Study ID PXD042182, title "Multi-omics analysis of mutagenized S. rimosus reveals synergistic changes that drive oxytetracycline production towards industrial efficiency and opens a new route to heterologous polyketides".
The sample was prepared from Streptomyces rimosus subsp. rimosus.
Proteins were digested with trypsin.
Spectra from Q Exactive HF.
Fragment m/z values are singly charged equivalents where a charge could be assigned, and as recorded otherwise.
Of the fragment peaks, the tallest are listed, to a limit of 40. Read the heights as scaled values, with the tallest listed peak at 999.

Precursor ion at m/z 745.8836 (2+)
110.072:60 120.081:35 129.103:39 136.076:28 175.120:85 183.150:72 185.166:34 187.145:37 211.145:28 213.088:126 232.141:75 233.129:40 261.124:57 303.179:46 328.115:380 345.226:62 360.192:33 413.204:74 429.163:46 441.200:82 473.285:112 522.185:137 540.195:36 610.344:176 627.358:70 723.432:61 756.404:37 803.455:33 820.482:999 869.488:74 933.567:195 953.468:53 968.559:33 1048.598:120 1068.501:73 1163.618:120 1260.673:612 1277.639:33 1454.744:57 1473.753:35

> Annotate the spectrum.
175.12 (y_1 +R), 232.14 (y_2 +G), 345.23 (y_3 +I), 473.29 (y_4 +Q), 610.34 (y_5 +H), 723.43 (y_6 +L), 820.48 (y_7 +P), 933.57 (y_8 +L), 1048.60 (y_9 +D), 1163.62 (y_10 +D), 1260.67 (y_11 +P), 803.46 (y_7-NH3), 213.09 (b_2-H2O), 540.20 (b_5-H2O), 183.15 (LP-CO internal), 211.15 (LP internal), 328.12 (PDD internal), 429.16 (TPDD internal), 441.20 (PDDL internal), 110.07 (H immonium)

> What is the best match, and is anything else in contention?
[+42.0106]-STPDDLPLHQIGR (secure, 99%)

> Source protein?
nicotinate-nucleotide diphosphorylase (carboxylating) (nadC, A0ABY3Z0U9), residues 2 to 14.

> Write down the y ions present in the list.
y1, y2, y3, y4, y5, y6, y7, y8, y9, y10 and y11.